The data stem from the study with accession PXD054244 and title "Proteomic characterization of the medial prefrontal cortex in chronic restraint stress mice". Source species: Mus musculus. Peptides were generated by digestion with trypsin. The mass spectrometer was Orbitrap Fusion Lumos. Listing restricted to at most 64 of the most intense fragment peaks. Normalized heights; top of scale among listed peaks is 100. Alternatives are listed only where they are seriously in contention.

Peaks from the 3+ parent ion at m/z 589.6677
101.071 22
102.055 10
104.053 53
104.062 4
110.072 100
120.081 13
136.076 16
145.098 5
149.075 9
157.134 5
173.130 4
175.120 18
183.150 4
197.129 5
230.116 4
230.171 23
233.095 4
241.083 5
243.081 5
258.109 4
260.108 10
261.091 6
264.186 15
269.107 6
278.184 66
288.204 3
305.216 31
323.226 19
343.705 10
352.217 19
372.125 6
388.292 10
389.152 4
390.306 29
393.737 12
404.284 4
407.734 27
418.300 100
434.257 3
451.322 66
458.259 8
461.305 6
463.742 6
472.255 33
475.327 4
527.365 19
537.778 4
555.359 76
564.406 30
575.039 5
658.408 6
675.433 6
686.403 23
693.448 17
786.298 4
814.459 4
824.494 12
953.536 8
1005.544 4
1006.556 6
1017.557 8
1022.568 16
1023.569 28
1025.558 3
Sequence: [TMTpro]-IHMQEMELK[TMTpro]
Assignment confidence: firm
Formula: C65[13C]14H133N15[15N]4O21S2; Calculated monoisotopic mass: 1765.9716 Da; Matched intensity: 73%; Source protein: RalBP1-associated Eps domain-containing protein 1 (Reps1, O54916); Residues whose order the peaks leave open: none
Assignments:
451.322,y1
564.406,y2
693.448,y3
824.494,y4
953.536,y5
418.300,b1
555.359,b2
278.184,b2^2+
686.403,b3
343.705,b3^2+
814.459,b4
407.734,b4^2+
472.255,b5^2+
537.778,b6^2+
675.433,y3-H2O
463.742,b5-NH3^2+
390.306,a1
527.365,a2
658.408,a3
230.116,int. QE-CO
233.095,int. EM-CO
243.081,int. EM-H2O
258.109,int. QE
260.108,int. MQ
261.091,int. EM
269.107,int. HM
389.152,int. MQE
101.071,Q immonium
102.055,E immonium
104.053,M immonium
110.072,H immonium
305.216,whole tag